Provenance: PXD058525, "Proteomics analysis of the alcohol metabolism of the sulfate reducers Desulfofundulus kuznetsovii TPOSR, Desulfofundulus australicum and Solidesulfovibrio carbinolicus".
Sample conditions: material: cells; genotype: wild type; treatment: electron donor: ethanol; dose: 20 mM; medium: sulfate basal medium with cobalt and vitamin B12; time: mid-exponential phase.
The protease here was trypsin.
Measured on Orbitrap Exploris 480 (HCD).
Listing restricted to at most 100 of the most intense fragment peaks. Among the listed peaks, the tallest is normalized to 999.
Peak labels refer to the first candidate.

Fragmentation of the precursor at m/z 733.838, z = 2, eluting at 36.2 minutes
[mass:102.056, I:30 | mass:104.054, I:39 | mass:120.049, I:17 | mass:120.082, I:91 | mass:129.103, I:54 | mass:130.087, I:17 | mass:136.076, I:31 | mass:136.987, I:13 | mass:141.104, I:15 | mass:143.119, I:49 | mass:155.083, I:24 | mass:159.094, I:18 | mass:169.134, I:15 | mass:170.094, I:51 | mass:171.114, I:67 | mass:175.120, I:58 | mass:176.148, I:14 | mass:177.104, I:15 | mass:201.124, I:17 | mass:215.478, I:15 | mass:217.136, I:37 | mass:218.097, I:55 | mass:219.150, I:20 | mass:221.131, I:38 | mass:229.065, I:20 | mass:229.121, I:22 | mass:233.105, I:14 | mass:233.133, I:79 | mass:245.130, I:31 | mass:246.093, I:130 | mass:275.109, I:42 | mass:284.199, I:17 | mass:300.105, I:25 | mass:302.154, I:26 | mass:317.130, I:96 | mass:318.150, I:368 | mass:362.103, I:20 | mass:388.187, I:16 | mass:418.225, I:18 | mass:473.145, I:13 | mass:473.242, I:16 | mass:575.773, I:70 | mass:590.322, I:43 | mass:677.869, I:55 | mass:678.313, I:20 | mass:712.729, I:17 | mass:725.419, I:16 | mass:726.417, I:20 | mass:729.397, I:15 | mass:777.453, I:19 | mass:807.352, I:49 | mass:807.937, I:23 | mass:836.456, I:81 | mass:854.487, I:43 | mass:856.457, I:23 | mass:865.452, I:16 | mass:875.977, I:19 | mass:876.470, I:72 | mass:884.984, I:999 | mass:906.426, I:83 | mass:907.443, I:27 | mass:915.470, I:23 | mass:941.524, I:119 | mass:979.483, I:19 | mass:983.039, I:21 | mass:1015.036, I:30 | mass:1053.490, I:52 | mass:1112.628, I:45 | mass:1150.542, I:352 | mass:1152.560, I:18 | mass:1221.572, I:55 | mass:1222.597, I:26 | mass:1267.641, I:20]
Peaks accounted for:
y(1) +R: 175.120
y(3) +WG: 418.225
y(5) +ME: 678.313
y(6) +E: 807.352
y(7) +V: 906.426
y(8) +F: 1053.490
y(9) +P: 1150.542
y(9) 2+: 575.773
y(10) +A: 1221.572
b(2) +NM: 246.093
b(3) +A: 317.130
b(2)-NH3: 229.065
b(3)-NH3: 300.105
a(2): 218.097
int(PFVE): 473.242
immonium E: 102.056
immonium M: 104.054
immonium F: 120.082
immonium W: 159.094
Ranking:
* NMAPFVEMEWGR [99%]
Modified residues: none
Explained intensity: 30%
Bonds covered: 8 of 11
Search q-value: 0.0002
Stretches of unproven order: N1-M2, M8-E9, W10-G11